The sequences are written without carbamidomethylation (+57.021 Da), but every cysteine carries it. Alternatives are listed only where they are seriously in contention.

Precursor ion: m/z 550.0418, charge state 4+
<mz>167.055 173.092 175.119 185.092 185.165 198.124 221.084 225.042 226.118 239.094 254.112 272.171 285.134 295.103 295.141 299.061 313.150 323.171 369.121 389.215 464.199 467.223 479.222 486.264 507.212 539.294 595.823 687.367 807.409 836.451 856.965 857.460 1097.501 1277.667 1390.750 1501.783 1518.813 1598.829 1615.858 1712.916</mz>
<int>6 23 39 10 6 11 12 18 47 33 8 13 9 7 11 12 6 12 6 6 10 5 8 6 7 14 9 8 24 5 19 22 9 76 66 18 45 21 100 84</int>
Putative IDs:
  TASPQPPQLSNLRPPSHVDR	0.99
Elemental formula: C94H153N31O30
Calculated monoisotopic mass: 2196.1400 Da
Share of listed intensity explained: 80%
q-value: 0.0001
Organism: Rattus norvegicus
Peak annotations:
173.092 → b2
175.119 → y1
185.092 → int. SP
198.124 → int. PQ-CO
226.118 → int. PQ
295.141 → int. SPQ-H2O
313.150 → int. SPQ
323.171 → int. PQP
389.215 → y3
467.223 → b5-H2O
539.294 → y14+++
595.823 → y10++
687.367 → b13-NH3++
807.409 → b8
836.451 → b16++
856.965 → y15++
857.460 → y15++ 13C
1277.667 → y11
1390.750 → b13
1501.783 → y13-NH3
1518.813 → y13
1598.829 → y14-NH3
1615.858 → y14
1712.916 → y15

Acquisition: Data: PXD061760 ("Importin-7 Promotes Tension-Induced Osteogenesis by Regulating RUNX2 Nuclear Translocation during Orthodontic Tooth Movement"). Taxon: Rattus norvegicus. The sample: material: bone marrow mesenchymal stem cells (lysate); pull-down: IgG control; extract: immunoprecipitate. Protease used: trypsin. Spectra were acquired on Q Exactive. These are deconvoluted peaks, so an ion of higher charge, the precursor included, can appear at its 1+ m/z.